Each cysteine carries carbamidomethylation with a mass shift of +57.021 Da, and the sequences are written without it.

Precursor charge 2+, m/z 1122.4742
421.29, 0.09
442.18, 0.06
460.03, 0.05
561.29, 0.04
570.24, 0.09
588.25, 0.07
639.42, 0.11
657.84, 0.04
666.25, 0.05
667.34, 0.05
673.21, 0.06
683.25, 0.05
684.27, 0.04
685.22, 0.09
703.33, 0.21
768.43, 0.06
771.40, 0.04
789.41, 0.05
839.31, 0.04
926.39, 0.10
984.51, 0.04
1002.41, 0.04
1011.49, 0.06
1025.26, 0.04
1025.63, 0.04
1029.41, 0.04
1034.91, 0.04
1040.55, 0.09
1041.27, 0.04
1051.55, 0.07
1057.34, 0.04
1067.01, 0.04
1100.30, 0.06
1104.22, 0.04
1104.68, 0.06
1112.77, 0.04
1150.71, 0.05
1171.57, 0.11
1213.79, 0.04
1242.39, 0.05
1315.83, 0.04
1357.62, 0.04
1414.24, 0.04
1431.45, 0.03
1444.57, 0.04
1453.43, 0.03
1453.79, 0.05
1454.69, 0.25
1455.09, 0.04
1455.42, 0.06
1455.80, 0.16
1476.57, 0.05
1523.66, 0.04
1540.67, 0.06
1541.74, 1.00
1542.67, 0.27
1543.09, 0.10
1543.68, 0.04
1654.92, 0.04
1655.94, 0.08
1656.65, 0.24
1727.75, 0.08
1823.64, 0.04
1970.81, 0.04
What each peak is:
  421.29 y3
  639.42 y5
  768.43 y6
  839.31 y7
  926.39 y8
  1040.55 y9
  1171.57 y10
  1357.62 y12
  1444.57 y13
  1541.74 y14
  771.40 y14^2+
  1656.65 y15
  1727.75 y16
  1051.55 y20^2+
  588.25 b7
  703.33 b8
  1002.41 b11
  1476.57 b16
  1823.64 b19
  1970.81 b20
  1523.66 y14-18
  570.24 b7-18
  685.22 b8-18
  984.51 b11-18
  1542.67 y14 iso1
Putative IDs:
1. AATTGDADPSDAMNSAESMFVR | 99%
Molecular formula: C90H142N26O37S2 | Calculated mass: 2242.9471 Da | Error: -5.9 ppm | Matched intensity: 58% | Cleavages seen: 15 of 21 | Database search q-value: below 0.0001 | Taxon: Prymnesium parvum | Measured neutral mass: 2242.934 Da

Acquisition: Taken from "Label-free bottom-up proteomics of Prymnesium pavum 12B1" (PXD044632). This sample is of Prymnesium parvum origin. The peptides result from digestion with trypsin. Instrument used: Orbitrap Fusion. Fragmentation used: CID. Fragments were measured at unit resolution, so match them within 0.5 m/z.